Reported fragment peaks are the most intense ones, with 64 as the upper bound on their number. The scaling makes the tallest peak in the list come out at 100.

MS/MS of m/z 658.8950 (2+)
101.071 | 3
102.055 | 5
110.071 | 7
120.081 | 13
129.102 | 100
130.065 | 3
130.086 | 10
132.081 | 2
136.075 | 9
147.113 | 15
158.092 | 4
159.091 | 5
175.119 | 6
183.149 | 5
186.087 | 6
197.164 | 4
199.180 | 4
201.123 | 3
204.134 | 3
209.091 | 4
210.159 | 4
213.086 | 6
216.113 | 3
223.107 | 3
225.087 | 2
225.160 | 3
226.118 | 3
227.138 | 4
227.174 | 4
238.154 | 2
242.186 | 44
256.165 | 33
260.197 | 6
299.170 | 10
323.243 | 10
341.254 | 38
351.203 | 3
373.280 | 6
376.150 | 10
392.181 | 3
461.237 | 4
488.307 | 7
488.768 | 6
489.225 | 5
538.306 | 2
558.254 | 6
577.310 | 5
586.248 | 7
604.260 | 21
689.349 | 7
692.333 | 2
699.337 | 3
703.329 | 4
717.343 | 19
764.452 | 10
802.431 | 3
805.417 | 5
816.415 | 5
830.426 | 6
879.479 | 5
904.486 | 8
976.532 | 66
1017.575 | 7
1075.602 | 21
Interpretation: LKVPDYIDLIK
Assignment confidence: secure, 99%
Alternatives: -
Calculated monoisotopic mass: 1315.7751 Da
Error: +0.2 ppm
Bonds covered: 8 of 10
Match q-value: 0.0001
Species: Aedes aegypti
Observed mass: 1315.775 Da
Residues the ladder does not order: L1-K2, Y6-I7
Marked peaks: [(129.102, "y1-H2O"), (130.086, "y1-NH3"), (136.075, "imm Y"), (147.113, "y1"), (199.180, "LI-CO internal"), (213.086, "PD internal"), (225.160, "b2-NH3"), (227.174, "LI internal"), (242.186, "b2"), (260.197, "y2"), (323.243, "b3-H2O"), (341.254, "b3"), (373.280, "y3"), (376.150, "PDY internal"), (392.181, "DYI internal"), (488.307, "y4"), (488.768, "y8^2+"), (538.306, "y9^2+"), (604.260, "PDYID internal"), (717.343, "PDYIDL internal"), (764.452, "y6"), (879.479, "y7"), (976.532, "y8"), (1075.602, "y9")]

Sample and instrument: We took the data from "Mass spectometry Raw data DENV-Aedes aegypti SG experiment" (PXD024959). The study's record names Aedes aegypti and Dengue virus. The digestion used trypsin.